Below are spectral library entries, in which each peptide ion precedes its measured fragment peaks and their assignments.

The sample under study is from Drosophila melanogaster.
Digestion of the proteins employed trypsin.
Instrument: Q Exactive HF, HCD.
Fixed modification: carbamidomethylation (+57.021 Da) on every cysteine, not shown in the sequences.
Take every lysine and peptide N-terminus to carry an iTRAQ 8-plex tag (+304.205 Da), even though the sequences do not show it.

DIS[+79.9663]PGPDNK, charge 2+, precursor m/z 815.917
m/z=101.0696 height=6
m/z=101.0868 height=10
m/z=110.0701 height=9
m/z=112.0494 height=3
m/z=112.0855 height=6
m/z=126.0537 height=13
m/z=128.0603 height=8
m/z=130.0669 height=16
m/z=136.0603 height=9
m/z=136.0744 height=5
m/z=139.0849 height=12
m/z=141.0912 height=15
m/z=141.1012 height=12
m/z=143.0989 height=51
m/z=144.0640 height=3
m/z=145.0983 height=14
m/z=145.1077 height=35
m/z=147.1069 height=29
m/z=149.1150 height=12
m/z=157.0953 height=7
m/z=158.0792 height=9
m/z=159.1020 height=10
m/z=160.0861 height=12
m/z=161.1086 height=24
m/z=162.0927 height=22
m/z=163.0959 height=26
m/z=163.1091 height=10
m/z=165.1157 height=18
m/z=166.0997 height=38
m/z=167.0796 height=8
m/z=175.1174 height=17
m/z=183.1469 height=6
m/z=187.1235 height=3
m/z=188.1088 height=10
m/z=201.1809 height=100
m/z=203.1813 height=28
m/z=205.1875 height=15
m/z=219.1907 height=61
m/z=221.1917 height=18
m/z=223.1982 height=9
m/z=289.1597 height=8
m/z=305.2065 height=23 assignment=cleaved tag
m/z=322.2339 height=8
m/z=348.2478 height=19
m/z=388.2787 height=7
m/z=408.2183 height=13
m/z=420.2319 height=88 assignment=b1
m/z=451.3099 height=21 assignment=y1
m/z=533.3140 height=11 assignment=b2
m/z=548.3675 height=12
m/z=565.3512 height=20 assignment=y2
m/z=566.3447 height=7
m/z=602.3350 height=44 assignment=b3-H3PO4
m/z=699.3835 height=5 assignment=b4-H3PO4
m/z=756.4046 height=9 assignment=b5-H3PO4
m/z=777.4286 height=7 assignment=y4
m/z=834.4496 height=6 assignment=y5
m/z=931.5093 height=15
m/z=932.4923 height=9
m/z=968.4765 height=8 assignment=b7-H3PO4
m/z=1082.5210 height=3 assignment=b8-H3PO4
m/z=1083.5225 height=5
m/z=1113.5940 height=5 assignment=y8-H3PO4
m/z=1228.6229 height=13
Probability: 99%

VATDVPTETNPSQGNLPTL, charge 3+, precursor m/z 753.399
m/z=101.0709 height=16 assignment=Q immonium
m/z=102.0552 height=15 assignment=E immonium
m/z=110.0712 height=20
m/z=126.0547 height=6
m/z=129.1020 height=6
m/z=130.0678 height=6
m/z=132.1014 height=6 assignment=y1
m/z=136.0753 height=19
m/z=139.0861 height=8
m/z=141.0925 height=9
m/z=141.1022 height=10
m/z=143.1001 height=26
m/z=145.1090 height=18
m/z=147.1071 height=11
m/z=155.0811 height=7
m/z=157.0970 height=9
m/z=161.1102 height=16
m/z=162.0940 height=6
m/z=163.0976 height=7
m/z=163.1102 height=6
m/z=165.1172 height=6
m/z=166.1014 height=13
m/z=167.0808 height=12
m/z=169.0966 height=6
m/z=171.1123 height=50
m/z=175.1187 height=11
m/z=181.0965 height=26
m/z=183.1486 height=7
m/z=185.0913 height=7
m/z=197.1281 height=6
m/z=199.1072 height=64
m/z=201.1825 height=27
m/z=203.1825 height=6
m/z=213.0855 height=9
m/z=215.1383 height=7 assignment=y2-H2O
m/z=216.0974 height=10
m/z=219.1929 height=22
m/z=221.1930 height=6
m/z=233.1488 height=28 assignment=y2
m/z=283.1016 height=7
m/z=295.1386 height=10 assignment=TNP-H2O internal
m/z=305.2086 height=16 assignment=cleaved tag
m/z=310.1381 height=13
m/z=312.1901 height=10 assignment=y3-H2O
m/z=313.1501 height=7 assignment=TNP internal
m/z=330.2015 height=59 assignment=y3
m/z=348.2500 height=9
m/z=376.2806 height=7 assignment=a1
m/z=404.2773 height=58 assignment=b1
m/z=411.1877 height=11
m/z=418.2927 height=6
m/z=451.3155 height=17
m/z=467.1879 height=8
m/z=475.3145 height=20 assignment=b2
m/z=484.2149 height=15 assignment=PSQGN internal
m/z=543.2378 height=6 assignment=PTETN internal
m/z=569.3029 height=7
m/z=576.3561 height=6 assignment=b3
m/z=597.2981 height=19 assignment=PSQGNL internal
m/z=690.3848 height=6
m/z=691.3879 height=100 assignment=b4
m/z=762.4612 height=9 assignment=a5
m/z=790.4565 height=66 assignment=b5
m/z=1332.6742 height=7 assignment=b10
Probability: 99%